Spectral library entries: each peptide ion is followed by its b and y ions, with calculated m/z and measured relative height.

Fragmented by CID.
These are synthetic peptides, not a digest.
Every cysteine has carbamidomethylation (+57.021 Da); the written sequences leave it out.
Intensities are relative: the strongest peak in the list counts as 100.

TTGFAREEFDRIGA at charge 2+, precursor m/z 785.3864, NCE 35
260.124 <1> <b3> | 260.160 <1> <y3> | 382.190 <1> <b7^2>
407.193 <1> <b4> | 416.262 <77> <y4> | 446.712 <1> <b8^2>
478.230 <1> <b5> | 531.289 <7> <y5> | 546.775 <7> <y9^2>
582.294 <6> <y10^2> | 634.331 <14> <b6> | 655.810 <39> <b11^2>
655.828 <39> <y11^2> | 678.357 <47> <y6> | 684.339 <18> <y12^2>
712.352 <11> <b12^2> | 734.863 <12> <y13^2> | 740.863 <43> <b13^2>
763.373 <98> <b7> | 807.400 <14> <y7> | 892.416 <30> <b8>
936.442 <20> <y8> | 1039.484 <10> <b9> | 1092.543 <5> <y9>
1154.511 <100> <b10> | 1163.580 <1> <y10> | 1310.612 <1> <b11>
1310.649 <1> <y11> | 1367.670 <1> <y12>

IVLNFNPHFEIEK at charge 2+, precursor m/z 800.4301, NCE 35
276.155 <2> <y2> | 326.244 <2> <b3> | 389.239 <6> <y3>
401.708 <1> <y6^2> | 440.287 <3> <b4> | 450.235 <1> <y7^2>
468.259 <1> <b8^2> | 507.256 <2> <y8^2> | 518.282 <8> <y4>
580.790 <7> <y9^2> | 587.355 <8> <b5> | 606.314 <1> <b10^2>
637.812 <11> <y10^2> | 662.856 <1> <b11^2> | 665.350 <14> <y5>
694.354 <100> <y11^2> | 701.398 <11> <b6> | 727.377 <3> <b12^2>
743.888 <8> <y12^2> | 802.409 <1> <y6> | 899.462 <68> <y7>
935.510 <7> <b8> | 1013.505 <37> <y8> | 1082.578 <8> <b9>
1160.573 <21> <y9> | 1211.621 <6> <b10> | 1274.616 <17> <y10>
1324.705 <7> <b11> | 1387.700 <12> <y11> | 1453.747 <5> <b12>
1486.769 <1> <y12>

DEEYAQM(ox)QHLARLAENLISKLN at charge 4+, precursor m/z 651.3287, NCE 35
231.140 <1> <y4^2> | 245.077 <24> <b2> | 246.145 <4> <y2>
287.682 <7> <y5^2> | 344.224 <1> <y6^2> | 374.119 <25> <b3>
374.240 <25> <y3> | 401.245 <1> <y7^2> | 424.254 <2> <y11^3>
461.272 <50> <y4> | 465.766 <1> <y8^2> | 485.628 <1> <y13^3>
501.285 <2> <y9^2> | 531.314 <4> <y14^3> | 534.584 <2> <b13^3>
537.183 <16> <b4> | 558.263 <7> <b14^3> | 574.356 <62> <y5>
574.719 <62> <b9^2> | 601.277 <4> <b15^3> | 608.220 <15> <b5>
631.261 <5> <b10^2> | 639.292 <12> <b16^3> | 671.396 <4> <y12^2>
687.440 <5> <y6> | 727.938 <3> <y13^2> | 786.390 <4> <b20^3>
786.746 <4> <y20^3> | 796.468 <5> <y14^2> | 801.372 <4> <b13^2>
801.483 <4> <y7> | 824.085 <9> <b21^3> | 829.760 <2> <y21^3>
836.891 <6> <b14^2> | 860.497 <2> <y15^2> | 883.314 <3> <b7>
901.412 <10> <b15^2> | 930.525 <2> <y8> | 958.434 <100> <b16^2>
1001.563 <2> <y9> | 1011.372 <1> <b8> | 1014.976 <67> <b17^2>
1033.562 <1> <y18^2> | 1071.518 <2> <b18^2> | 1114.647 <4> <y10>
1148.431 <1> <b9> | 1179.081 <1> <b20^2> | 1179.615 <1> <y20^2>
1235.623 <1> <b21^2> | 1261.515 <1> <b10> | 1332.552 <1> <b11>

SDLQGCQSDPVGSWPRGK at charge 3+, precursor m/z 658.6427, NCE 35
203.066 <1> <b2> | 204.134 <1> <y2> | 229.148 <1> <y4^2>
316.150 <5> <b3> | 322.187 <1> <y5^2> | 360.235 <1> <y3>
365.703 <1> <y6^2> | 394.214 <2> <y7^2> | 443.748 <1> <y8^2>
444.209 <5> <b4> | 457.288 <3> <y4> | 492.275 <14> <y9^2>
501.230 <2> <b5> | 549.788 <2> <y10^2> | 593.304 <8> <y11^2>
643.367 <2> <y5> | 661.261 <1> <b6> | 730.399 <1> <y6>
737.349 <14> <y13^2> | 765.860 <100> <y14^2> | 787.421 <1> <y7>
789.320 <2> <b7> | 829.889 <33> <y15^2> | 876.352 <1> <b8>
885.897 <1> <b16^2> | 886.431 <10> <y16^2> | 886.489 <10> <y8>
914.408 <1> <b17^2> | 943.944 <1> <y17^2> | 983.542 <2> <y9>
991.379 <3> <b9> | 1088.431 <1> <b10> | 1098.569 <1> <y10>
1185.601 <1> <y11> | 1187.500 <1> <b11> | 1244.521 <1> <b12>
1313.660 <1> <y12> | 1331.553 <1> <b13> | 1517.633 <1> <b14>

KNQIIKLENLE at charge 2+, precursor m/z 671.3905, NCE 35
243.145 <13> <b2> | 261.145 <7> <y2> | 299.190 <1> <b5^2>
363.237 <1> <b6^2> | 371.204 <6> <b3> | 373.208 <1> <y6^2>
375.187 <5> <y3> | 419.779 <1> <b7^2> | 429.750 <1> <y7^2>
484.288 <26> <b4> | 484.300 <26> <b8^2> | 486.292 <3> <y8^2>
504.230 <5> <y4> | 541.322 <17> <b9^2> | 550.322 <2> <y9^2>
597.372 <100> <b5> | 597.864 <100> <b10^2> | 607.343 <10> <y10^2>
617.314 <11> <y5> | 725.467 <22> <b6> | 745.409 <60> <y6>
838.551 <25> <b7> | 858.493 <54> <y7> | 967.594 <30> <b8>
971.577 <26> <y8> | 1081.636 <12> <b9> | 1099.636 <15> <y9>
1194.720 <3> <b10> | 1213.679 <54> <y10>

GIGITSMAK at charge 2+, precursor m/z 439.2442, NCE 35
147.113 <1> <y1> | 171.113 <19> <b2> | 218.150 <2> <y2>
228.134 <6> <b3> | 269.139 <1> <y5^2> | 325.681 <1> <y6^2>
341.218 <15> <b4> | 349.190 <1> <y3> | 354.191 <2> <y7^2>
410.733 <2> <y8^2> | 436.222 <1> <y4> | 529.298 <1> <b6>
537.270 <43> <y5> | 650.354 <6> <y6> | 660.339 <1> <b7>
707.376 <100> <y7> | 731.376 <2> <b8> | 820.460 <1> <y8>

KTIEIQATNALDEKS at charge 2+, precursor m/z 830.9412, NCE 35
234.145 <1> <y2> | 343.234 <5> <b3> | 363.187 <24> <y3>
388.693 <1> <y7^2> | 439.217 <3> <y8^2> | 443.256 <2> <b8^2>
472.277 <12> <b4> | 478.214 <25> <y4> | 500.277 <3> <b9^2>
535.796 <10> <b10^2> | 585.361 <43> <b5> | 591.298 <14> <y5>
592.338 <5> <b11^2> | 595.307 <1> <y11^2> | 649.851 <4> <b12^2>
659.828 <1> <y12^2> | 662.336 <18> <y6> | 713.419 <35> <b6>
714.372 <20> <b13^2> | 716.370 <3> <y13^2> | 776.378 <26> <y7>
778.420 <28> <b14^2> | 784.456 <33> <b7> | 877.426 <42> <y8>
885.504 <23> <b8> | 948.463 <68> <y9> | 999.547 <19> <b9>
1070.584 <32> <b10> | 1076.522 <59> <y10> | 1183.668 <67> <b11>
1189.606 <50> <y11> | 1298.695 <100> <b12> | 1318.649 <30> <y12>
1427.738 <68> <b13> | 1431.733 <24> <y13> | 1532.780 <22> <y14>
1555.833 <1> <b14>

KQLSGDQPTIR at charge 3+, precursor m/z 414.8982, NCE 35
129.084 <3> <b2^2> | 175.119 <4> <y1> | 195.129 <1> <y3^2>
229.142 <1> <b4^2> | 243.655 <50> <y4^2> | 257.161 <2> <b2>
288.203 <2> <y2> | 307.685 <3> <y5^2> | 315.166 <11> <b6^2>
365.198 <16> <y6^2> | 370.245 <41> <b3> | 379.196 <81> <b7^2>
389.251 <9> <y3> | 393.709 <3> <y7^2> | 427.722 <3> <b8^2>
437.225 <4> <y8^2> | 457.277 <5> <b4> | 478.246 <2> <b9^2>
486.303 <100> <y4> | 493.767 <2> <y9^2> | 514.298 <4> <b5>
534.788 <1> <b10^2> | 614.362 <1> <y5> | 629.325 <17> <b6>
729.389 <1> <y6> | 757.384 <19> <b7> | 786.410 <1> <y7>
873.442 <1> <y8> | 955.484 <1> <b9>

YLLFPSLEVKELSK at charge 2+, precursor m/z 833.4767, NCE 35
234.145 <1> <y2> | 277.155 <13> <b2> | 347.229 <4> <y3>
390.239 <19> <b3> | 473.284 <2> <y8^2> | 476.271 <6> <y4>
537.307 <6> <b4> | 565.327 <17> <y10^2> | 604.366 <5> <y5>
634.360 <2> <b5> | 638.861 <34> <y11^2> | 660.366 <4> <b11^2>
695.403 <30> <y12^2> | 703.435 <8> <y6> | 721.392 <11> <b6>
751.945 <6> <y13^2> | 760.424 <6> <b13^2> | 834.476 <1> <b7>
945.562 <5> <y8> | 963.519 <4> <b8> | 1032.594 <6> <y9>
1062.587 <3> <b9> | 1129.646 <100> <y10> | 1190.682 <2> <b10>
1276.715 <14> <y11> | 1319.725 <3> <b11> | 1389.799 <7> <y12>
1432.809 <3> <b12> | 1502.883 <1> <y13> | 1519.841 <3> <b13>

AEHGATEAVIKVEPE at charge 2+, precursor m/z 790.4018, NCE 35
245.113 <27> <y2> | 338.146 <5> <b3> | 374.156 <3> <y3>
384.170 <1> <b8^2> | 395.167 <2> <b4> | 407.239 <1> <y7^2>
433.704 <1> <b9^2> | 466.204 <7> <b5> | 473.224 <1> <y4>
490.246 <1> <b10^2> | 507.279 <1> <y9^2> | 554.293 <2> <b11^2>
567.252 <5> <b6> | 601.319 <25> <y5> | 603.828 <10> <b12^2>
621.832 <1> <y12^2> | 668.349 <53> <b13^2> | 690.362 <51> <y13^2>
696.295 <11> <b7> | 714.403 <18> <y6> | 716.875 <12> <b14^2>
767.332 <13> <b8> | 813.472 <7> <y7> | 866.400 <36> <b9>
884.509 <10> <y8> | 979.484 <46> <b10> | 1013.551 <6> <y9>
1107.579 <10> <b11> | 1114.599 <10> <y10> | 1185.636 <4> <y11>
1206.648 <19> <b12> | 1242.658 <11> <y12> | 1335.690 <100> <b13>
1379.717 <1> <y13>

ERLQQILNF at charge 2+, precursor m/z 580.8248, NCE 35
166.086 <2> <y1> | 264.150 <1> <b4^2> | 280.129 <50> <y2>
286.151 <3> <b2> | 328.180 <1> <b5^2> | 384.722 <4> <b6^2>
393.213 <32> <y3> | 399.235 <3> <b3> | 441.264 <27> <b7^2>
498.285 <90> <b8^2> | 506.297 <16> <y4> | 516.303 <19> <y8^2>
527.294 <13> <b4> | 634.356 <11> <y5> | 655.352 <18> <b5>
762.414 <2> <y6> | 768.436 <53> <b6> | 875.499 <5> <y7>
881.520 <100> <b7> | 995.563 <10> <b8> | 1031.600 <1> <y8>

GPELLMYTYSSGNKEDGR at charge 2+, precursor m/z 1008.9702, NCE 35
284.124 <1> <b3> | 347.167 <6> <y3> | 397.208 <10> <b4>
475.220 <1> <y9^2> | 476.210 <8> <y4> | 510.292 <14> <b5>
556.752 <1> <y10^2> | 604.305 <8> <y5> | 607.276 <6> <y11^2>
641.333 <17> <b6> | 688.807 <5> <y12^2> | 718.348 <10> <y6>
754.328 <14> <y13^2> | 771.369 <2> <b14^2> | 775.369 <36> <y7>
804.396 <16> <b7> | 810.870 <22> <y14^2> | 862.401 <47> <y8>
867.412 <29> <y15^2> | 893.404 <1> <b16^2> | 905.444 <9> <b8>
921.914 <12> <b17^2> | 931.933 <10> <y16^2> | 949.433 <87> <y9>
980.459 <4> <y17^2> | 1068.507 <7> <b9> | 1112.497 <76> <y10>
1155.539 <5> <b10> | 1213.544 <100> <y11> | 1242.571 <2> <b11>
1299.593 <3> <b12> | 1376.608 <100> <y12> | 1413.635 <3> <b13>
1507.648 <74> <y13> | 1541.730 <3> <b14> | 1620.732 <20> <y14>
1670.773 <7> <b15> | 1733.816 <2> <y15> | 1785.800 <44> <b16>
1842.821 <3> <b17> | 1862.859 <2> <y16>